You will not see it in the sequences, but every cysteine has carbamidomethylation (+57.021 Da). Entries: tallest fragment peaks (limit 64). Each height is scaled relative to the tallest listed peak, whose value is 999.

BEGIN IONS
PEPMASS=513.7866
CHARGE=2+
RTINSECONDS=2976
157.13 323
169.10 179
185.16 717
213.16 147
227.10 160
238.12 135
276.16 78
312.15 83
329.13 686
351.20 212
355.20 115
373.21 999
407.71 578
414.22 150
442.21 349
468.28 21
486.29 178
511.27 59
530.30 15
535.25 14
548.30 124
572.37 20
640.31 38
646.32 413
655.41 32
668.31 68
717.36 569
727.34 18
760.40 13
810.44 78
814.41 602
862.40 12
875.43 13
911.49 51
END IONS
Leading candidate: VLPACLPEK, 0.99
PTMs: only the fixed ones
Elemental formula: C46H79N11O13S
Intensity explained: 81%
Bond coverage: 6 of 8
Observed mass: 1025.559 Da
Fragment assignments:
* 169.10 = internal-PA
* 185.16 = a2
* 213.16 = b2
* 227.10 = internal-PE
* 276.16 = y2
* 329.13 = internal-PAC
* 355.20 = y3-H2O
* 373.21 = y3
* 407.71 = y7(2+)
* 442.21 = internal-LPAC
* 468.28 = y4-H2O
* 486.29 = y4
* 646.32 = y5
* 668.31 = internal-PACLPE
* 717.36 = y6
* 814.41 = y7

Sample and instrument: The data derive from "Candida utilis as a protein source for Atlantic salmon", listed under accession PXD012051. The sample derives from Salmo salar. Conditions of this sample: material: blood plasma. The sample was digested using trypsin. The experiment used Q Exactive as its mass spectrometer.